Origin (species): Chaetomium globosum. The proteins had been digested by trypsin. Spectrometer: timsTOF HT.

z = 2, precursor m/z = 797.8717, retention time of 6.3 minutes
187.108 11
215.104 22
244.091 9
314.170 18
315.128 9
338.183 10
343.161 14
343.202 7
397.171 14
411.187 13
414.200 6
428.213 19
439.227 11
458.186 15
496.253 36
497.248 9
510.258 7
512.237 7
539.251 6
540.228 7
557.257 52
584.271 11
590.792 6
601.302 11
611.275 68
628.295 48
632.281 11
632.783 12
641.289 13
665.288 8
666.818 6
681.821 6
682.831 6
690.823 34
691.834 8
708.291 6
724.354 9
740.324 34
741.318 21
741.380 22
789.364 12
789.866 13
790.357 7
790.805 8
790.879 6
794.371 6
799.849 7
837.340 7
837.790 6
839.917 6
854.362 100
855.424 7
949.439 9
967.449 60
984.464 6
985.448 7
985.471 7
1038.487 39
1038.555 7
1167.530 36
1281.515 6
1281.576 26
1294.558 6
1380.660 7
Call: DVVNEALNEDGTYR, probability 99%
PTMs: none; Theoretical neutral mass: 1593.7271 Da; Precursor error: +1.1 ppm; Bond coverage: 11 of 13; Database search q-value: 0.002; From protein: Beta-xylanase (CHGG_03680, Q2H7X4); Specificity: one end was not made by the enzyme; Order not fixed by the main ion series: D1-V2, Y13-R14
Explained peaks: 854.362 (y7); 611.275 (y5); 967.449 (y8); 557.257 (b5); 628.295 (b6); 1038.487 (y9); 496.253 (y4); 1167.530 (y10); 740.324 (y6); 690.823 (y12(2+)); 1281.576 (y11); 215.104 (b2); 741.380 (b7); 428.213 (b4); 314.170 (b3); 343.161 (internal VNE); 789.866 (precursor-NH3(2+)+i); 411.187 (b4-NH3); 641.289 (y11(2+)); 789.364 (precursor-NH3(2+)); 632.783 (y11-NH3(2+)); 187.108 (a2); 439.227 (y3); 584.271 (y10(2+)); 632.281 (y11-H2O(2+)); 338.183 (y2); 315.128 (internal NEA); 244.091 (internal NE); 724.354 (b7-NH3); 949.439 (y8-H2O); 540.228 (b5-NH3); 837.340 (y7-NH3); 985.471 (b9+i); 855.424 (b8); 414.200 (internal VNEA); 681.821 (y12-H2O(2+)); 984.464 (b9); 539.251 (b5-H2O)